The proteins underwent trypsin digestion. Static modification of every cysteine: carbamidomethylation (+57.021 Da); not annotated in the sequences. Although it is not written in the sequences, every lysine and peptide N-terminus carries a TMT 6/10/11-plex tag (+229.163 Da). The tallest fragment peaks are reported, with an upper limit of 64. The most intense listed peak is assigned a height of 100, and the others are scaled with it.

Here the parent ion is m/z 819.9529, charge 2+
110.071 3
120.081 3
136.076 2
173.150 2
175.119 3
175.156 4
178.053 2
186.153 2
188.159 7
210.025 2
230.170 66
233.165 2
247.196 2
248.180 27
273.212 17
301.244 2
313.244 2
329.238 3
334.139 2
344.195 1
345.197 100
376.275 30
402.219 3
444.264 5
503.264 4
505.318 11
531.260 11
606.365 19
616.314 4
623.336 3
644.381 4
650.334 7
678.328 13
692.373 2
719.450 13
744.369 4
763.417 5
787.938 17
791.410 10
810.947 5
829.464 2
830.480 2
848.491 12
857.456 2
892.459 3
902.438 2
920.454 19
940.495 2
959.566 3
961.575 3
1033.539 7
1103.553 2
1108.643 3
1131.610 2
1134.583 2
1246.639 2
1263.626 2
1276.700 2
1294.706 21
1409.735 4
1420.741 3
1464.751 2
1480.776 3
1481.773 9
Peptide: N[+0.9840]GEFIEITEK
Match confidence: confident
Also possible: -
Precursor mass error: -0.3 ppm; Backbone bonds with an ion: 9 of 9; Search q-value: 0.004; Stretches of unproven order: none
Fragment ions: {"120.08": "immonium F", "230.17": "whole tag", "334.14": "int. GEF", "345.20": "b1", "376.28": "y1", "402.22": "b2", "503.26": "a3", "505.32": "y2", "531.26": "b3", "606.37": "y3", "650.33": "a4", "678.33": "b4", "719.45": "y4", "763.42": "a5", "791.41": "b5", "810.95": "parent-H2O 2+", "830.48": "y5-H2O", "848.49": "y5", "892.46": "a6", "902.44": "b6-H2O", "920.45": "b6", "961.58": "y6", "1033.54": "b7", "1108.64": "y7", "1134.58": "b8", "1263.63": "b9", "1276.70": "y9-H2O", "1294.71": "y9"}